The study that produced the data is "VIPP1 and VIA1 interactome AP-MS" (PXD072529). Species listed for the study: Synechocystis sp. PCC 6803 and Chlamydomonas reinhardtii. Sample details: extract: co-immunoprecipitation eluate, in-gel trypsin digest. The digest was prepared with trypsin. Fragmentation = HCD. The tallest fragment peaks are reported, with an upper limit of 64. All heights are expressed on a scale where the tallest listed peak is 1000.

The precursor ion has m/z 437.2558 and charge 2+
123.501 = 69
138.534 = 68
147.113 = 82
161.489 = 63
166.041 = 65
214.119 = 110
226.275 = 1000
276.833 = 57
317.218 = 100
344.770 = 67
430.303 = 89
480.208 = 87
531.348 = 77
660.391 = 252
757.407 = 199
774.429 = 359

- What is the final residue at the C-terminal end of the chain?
  K (lysine).

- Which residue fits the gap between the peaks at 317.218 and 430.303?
  A gap of 113.085 fits leucine or isoleucine (L/I), residue mass 113.084.

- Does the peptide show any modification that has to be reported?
  None.

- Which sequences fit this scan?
  VNETLGIK (very strong)

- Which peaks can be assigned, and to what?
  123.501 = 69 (?)
138.534 = 68 (?)
147.113 = 82 (y1)
161.489 = 63 (?)
166.041 = 65 (?)
214.119 = 110 (b2)
226.275 = 1000 (?)
276.833 = 57 (?)
317.218 = 100 (y3)
344.770 = 67 (?)
430.303 = 89 (y4)
480.208 = 87 (?)
531.348 = 77 (y5)
660.391 = 252 (y6)
757.407 = 199 (y7-NH3)
774.429 = 359 (y7)

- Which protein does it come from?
  NAD(P) transhydrogenase, mitochondrial (CHLRE_01g054500v5, A8JCP5, Chlamydomonas reinhardtii), residues 1086 to 1093.

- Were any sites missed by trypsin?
  Count: 0.

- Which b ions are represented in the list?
  b2.